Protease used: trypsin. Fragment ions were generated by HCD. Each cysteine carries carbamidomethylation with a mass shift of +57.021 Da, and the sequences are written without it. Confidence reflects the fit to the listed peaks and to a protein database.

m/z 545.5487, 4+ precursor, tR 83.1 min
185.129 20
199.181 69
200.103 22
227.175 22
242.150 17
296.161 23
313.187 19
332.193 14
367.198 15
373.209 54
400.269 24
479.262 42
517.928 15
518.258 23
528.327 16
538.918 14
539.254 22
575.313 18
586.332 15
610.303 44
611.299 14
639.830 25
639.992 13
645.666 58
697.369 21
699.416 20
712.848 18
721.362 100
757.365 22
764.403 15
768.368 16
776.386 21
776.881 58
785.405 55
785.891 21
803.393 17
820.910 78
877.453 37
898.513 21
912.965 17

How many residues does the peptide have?
18 amino acid residues.

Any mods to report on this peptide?
Yes (deamidation on Q9).

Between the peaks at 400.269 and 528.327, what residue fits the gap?
With a residue mass of 128.059, glutamine (Q) matches the gap of 128.058.

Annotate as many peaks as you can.
400.269	y3
528.327	y4
898.513	y7
575.313	y9^2+
639.830	y10^2+
721.362	y11^2+
820.910	y13^2+
877.453	y14^2+
912.965	y15^2+
227.175	b2
712.848	y11-17^2+
776.386	y12-18^2+
776.881	y12-17^2+
199.181	a2
185.129	internal AL
200.103	internal QA
242.150	internal LQ
313.187	internal LQA

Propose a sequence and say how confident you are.
LLQALAQYQ(deam)NHLQEQPRK (good, 85%); else LLQALAQYQN(deam)HLQEQPRK (speculative, 10%)
Localization is not certain.